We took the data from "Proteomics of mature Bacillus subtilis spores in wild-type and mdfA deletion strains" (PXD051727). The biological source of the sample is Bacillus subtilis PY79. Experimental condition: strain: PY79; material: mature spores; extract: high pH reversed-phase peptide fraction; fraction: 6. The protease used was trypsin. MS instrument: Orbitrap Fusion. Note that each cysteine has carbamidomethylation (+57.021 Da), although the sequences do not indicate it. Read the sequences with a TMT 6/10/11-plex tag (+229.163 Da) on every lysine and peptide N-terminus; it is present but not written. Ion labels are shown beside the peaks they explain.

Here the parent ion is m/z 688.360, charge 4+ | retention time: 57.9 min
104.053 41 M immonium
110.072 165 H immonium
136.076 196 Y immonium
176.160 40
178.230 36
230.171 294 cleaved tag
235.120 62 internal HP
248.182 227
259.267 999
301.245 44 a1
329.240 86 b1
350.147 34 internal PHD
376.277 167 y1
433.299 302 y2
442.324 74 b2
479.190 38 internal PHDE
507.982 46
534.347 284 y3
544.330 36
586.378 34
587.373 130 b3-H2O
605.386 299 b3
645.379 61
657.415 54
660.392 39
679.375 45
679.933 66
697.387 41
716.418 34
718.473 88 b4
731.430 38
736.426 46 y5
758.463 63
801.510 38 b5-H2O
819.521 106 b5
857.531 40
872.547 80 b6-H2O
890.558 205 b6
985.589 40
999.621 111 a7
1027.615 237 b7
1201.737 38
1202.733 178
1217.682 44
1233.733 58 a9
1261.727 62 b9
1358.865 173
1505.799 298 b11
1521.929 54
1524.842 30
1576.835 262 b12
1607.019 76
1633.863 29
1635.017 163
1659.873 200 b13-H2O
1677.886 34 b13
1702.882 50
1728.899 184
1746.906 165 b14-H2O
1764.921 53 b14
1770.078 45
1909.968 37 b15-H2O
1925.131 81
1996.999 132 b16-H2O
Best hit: VLYITAHPHDEATSYSMATGK, probability 0.99
Formula: C117[13C]8H194N28[15N]2O37S
Calculated monoisotopic mass: 2749.4151 Da
Intensity explained: 59%
Cleavages seen: 16 of 20
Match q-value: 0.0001
Protein: FMN-dependent NADH:quinone oxidoreductase 2 (azoR2, O32224)
Protein's organism: Bacillus subtilis
Measured neutral mass: 2749.411 Da
Order not fixed by the main ion series: P8-H9, D10-E11, Y15-S16, M17-A18